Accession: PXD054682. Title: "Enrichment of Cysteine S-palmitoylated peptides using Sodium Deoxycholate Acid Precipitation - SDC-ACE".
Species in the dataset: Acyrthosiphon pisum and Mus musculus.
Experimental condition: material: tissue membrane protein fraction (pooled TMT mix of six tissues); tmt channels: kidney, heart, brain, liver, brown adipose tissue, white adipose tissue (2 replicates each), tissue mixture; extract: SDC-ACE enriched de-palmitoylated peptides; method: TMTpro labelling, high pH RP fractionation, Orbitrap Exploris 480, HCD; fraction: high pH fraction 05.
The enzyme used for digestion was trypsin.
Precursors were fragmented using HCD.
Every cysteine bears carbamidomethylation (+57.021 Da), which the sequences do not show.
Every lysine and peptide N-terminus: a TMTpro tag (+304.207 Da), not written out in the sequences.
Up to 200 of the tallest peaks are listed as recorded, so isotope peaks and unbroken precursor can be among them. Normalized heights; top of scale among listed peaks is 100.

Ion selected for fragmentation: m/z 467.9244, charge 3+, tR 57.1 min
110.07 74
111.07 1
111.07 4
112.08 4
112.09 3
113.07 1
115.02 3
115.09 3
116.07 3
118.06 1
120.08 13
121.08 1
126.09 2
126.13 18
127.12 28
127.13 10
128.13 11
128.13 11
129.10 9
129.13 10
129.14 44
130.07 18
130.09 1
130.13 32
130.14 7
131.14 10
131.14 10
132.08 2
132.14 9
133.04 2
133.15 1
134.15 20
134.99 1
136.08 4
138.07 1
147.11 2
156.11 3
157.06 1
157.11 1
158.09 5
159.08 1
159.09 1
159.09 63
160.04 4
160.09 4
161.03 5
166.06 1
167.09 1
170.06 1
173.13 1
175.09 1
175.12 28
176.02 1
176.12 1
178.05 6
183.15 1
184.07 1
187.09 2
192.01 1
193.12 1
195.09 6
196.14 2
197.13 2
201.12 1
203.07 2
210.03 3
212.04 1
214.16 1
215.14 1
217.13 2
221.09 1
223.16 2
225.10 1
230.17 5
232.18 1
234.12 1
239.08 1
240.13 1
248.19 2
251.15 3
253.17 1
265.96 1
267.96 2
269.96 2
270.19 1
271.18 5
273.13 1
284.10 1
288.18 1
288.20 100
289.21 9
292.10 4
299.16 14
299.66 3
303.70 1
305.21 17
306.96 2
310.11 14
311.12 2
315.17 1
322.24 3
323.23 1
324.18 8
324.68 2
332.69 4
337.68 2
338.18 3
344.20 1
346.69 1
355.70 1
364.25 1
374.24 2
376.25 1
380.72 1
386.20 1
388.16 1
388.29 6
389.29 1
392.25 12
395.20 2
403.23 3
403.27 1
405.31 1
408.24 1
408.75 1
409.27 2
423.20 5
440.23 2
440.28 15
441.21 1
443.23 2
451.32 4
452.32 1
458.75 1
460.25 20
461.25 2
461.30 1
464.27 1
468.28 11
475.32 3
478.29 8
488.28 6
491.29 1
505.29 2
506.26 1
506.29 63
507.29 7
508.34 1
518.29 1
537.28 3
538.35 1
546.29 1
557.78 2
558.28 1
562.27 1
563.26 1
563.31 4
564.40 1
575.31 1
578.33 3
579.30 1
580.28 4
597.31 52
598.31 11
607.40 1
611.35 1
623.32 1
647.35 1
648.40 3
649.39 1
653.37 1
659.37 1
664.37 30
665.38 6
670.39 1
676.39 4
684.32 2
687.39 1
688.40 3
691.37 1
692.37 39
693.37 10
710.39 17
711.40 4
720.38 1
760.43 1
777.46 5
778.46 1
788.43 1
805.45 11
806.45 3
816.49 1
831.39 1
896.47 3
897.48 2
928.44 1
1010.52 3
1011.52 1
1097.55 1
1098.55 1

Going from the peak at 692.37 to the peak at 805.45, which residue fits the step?
Delta = 113.08; match: leucine or isoleucine (L/I) (residue mass 113.08).

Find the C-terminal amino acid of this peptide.
R, that is, arginine.

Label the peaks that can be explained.
y1 = 175.12 | y2 = 288.20 | y3 = 403.23 | y4 = 460.25 | y5 = 597.31 | y5^2+ = 299.16 | y6 = 710.39 | y6^2+ = 355.70 | y7 = 896.47 | y8 = 1010.52 | b1 = 392.25 | b2 = 506.29 | b3 = 692.37 | b4 = 805.45 | b7^2+ = 557.78 | y1-H2O = 157.11 | y1-NH3 = 158.09 | y2-H2O = 270.19 | y2-NH3 = 271.18 | y3-NH3 = 386.20 | y4-NH3 = 443.23 | y5-H2O = 579.30 | y5-NH3 = 580.28 | y7-NH3^2+ = 440.23 | b2-H2O = 488.28 | b4-NH3 = 788.43 | a1 = 364.25 | a2 = 478.29 | a3 = 664.37 | a4 = 777.46 | HG-CO internal = 167.09 | HG internal = 195.09 | LH-CO internal = 223.16 | LH internal = 251.15 | HGD internal = 310.11 | LHGD internal = 423.20 | imm. H = 110.07 | imm. R-NH3 = 112.09 | imm. W = 159.09 | cleaved tag = 305.21 | reporter ion = 126.13 | reporter ion = 127.12 | reporter ion = 127.13 | reporter ion = 128.13 | reporter ion = 128.13 | reporter ion = 129.13 | reporter ion = 129.14 | reporter ion = 130.13 | reporter ion = 130.14 | reporter ion = 131.14 | reporter ion = 131.14 | reporter ion = 132.14 | reporter ion = 133.15 | reporter ion = 134.15 | imm. H isotope = 111.07 | imm. W isotope = 160.09 | y1 isotope = 176.12 | y2 isotope = 289.21 | y5^2+ isotope = 299.66 | HGD internal isotope = 311.12 | y4 isotope = 461.25 | b2 isotope = 507.29 | b7^2+ isotope = 558.28 | y5 isotope = 598.31 | a3 isotope = 665.38 | b3 isotope = 693.37 | y6 isotope = 711.40 | a4 isotope = 778.46 | b4 isotope = 806.45 | y7 isotope = 897.48 | y8 isotope = 1011.52

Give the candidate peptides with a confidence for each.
{"SNWLHGDIR": "99%"}

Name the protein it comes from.
Selenium-binding protein 2 (Selenbp2, Q63836, Mus musculus), residues 325 to 333; it is shared, with other genes numbering 1.

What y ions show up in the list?
y1, y2, y3, y4, y5, y6, y7 and y8.